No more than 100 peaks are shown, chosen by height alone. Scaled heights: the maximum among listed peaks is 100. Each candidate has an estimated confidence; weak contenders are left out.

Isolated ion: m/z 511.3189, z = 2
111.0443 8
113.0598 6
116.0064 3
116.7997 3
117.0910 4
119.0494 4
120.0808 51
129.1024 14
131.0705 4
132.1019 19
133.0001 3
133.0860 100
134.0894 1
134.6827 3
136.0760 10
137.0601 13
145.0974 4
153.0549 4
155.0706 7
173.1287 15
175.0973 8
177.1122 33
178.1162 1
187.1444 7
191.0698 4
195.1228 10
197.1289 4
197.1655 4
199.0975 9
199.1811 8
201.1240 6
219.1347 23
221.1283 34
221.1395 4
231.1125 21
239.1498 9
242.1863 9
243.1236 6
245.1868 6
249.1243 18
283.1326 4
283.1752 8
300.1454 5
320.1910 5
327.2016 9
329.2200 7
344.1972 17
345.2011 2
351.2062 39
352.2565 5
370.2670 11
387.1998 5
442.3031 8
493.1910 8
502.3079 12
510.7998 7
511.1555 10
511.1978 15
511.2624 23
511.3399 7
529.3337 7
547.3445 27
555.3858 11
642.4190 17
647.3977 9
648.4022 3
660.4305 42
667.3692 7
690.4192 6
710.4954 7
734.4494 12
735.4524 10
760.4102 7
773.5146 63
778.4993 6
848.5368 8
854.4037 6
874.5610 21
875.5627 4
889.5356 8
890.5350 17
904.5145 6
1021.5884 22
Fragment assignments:
y1 132.1019
y2 219.1347
y5 547.3445
y6 660.4305
y7 773.5146
y8 874.5610
b2 249.1243
b6 690.4192
b8 890.5350
y2-18 201.1240
y5-18 529.3337
y6-18 642.4190
b2-18 231.1125
b3-18 344.1972
a2 221.1283
internal LK 242.1863
internal LKS 329.2200
internal LLKS 442.3031
Imm-F 120.0808
b3-18 13C 345.2011
y8 13C 875.5627
Top candidate: FTLLKSLSL (confident, 99%)
Modified residues: none; Molecular formula: C49H84N10O13; Intensity explained: 40%; Bond coverage: 7 of 8; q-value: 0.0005; Measured neutral mass: 1020.623 Da

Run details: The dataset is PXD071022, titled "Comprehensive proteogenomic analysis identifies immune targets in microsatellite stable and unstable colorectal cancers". Sample origin: Homo sapiens. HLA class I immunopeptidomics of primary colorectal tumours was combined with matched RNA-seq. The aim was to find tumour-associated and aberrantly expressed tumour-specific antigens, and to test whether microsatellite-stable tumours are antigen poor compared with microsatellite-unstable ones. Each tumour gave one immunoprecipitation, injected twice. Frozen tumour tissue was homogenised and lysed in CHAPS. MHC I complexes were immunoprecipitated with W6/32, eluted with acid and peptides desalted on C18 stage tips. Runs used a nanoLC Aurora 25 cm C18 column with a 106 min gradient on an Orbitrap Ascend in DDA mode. Experimental condition: material: primary tumor tissue (colon); clinical group: colorectal adenocarcinoma; extract: HLA class I peptides (W6/32 immunoprecipitation). The spectra come from peptides that were not subjected to protease digestion. Spectra were acquired on Orbitrap Ascend.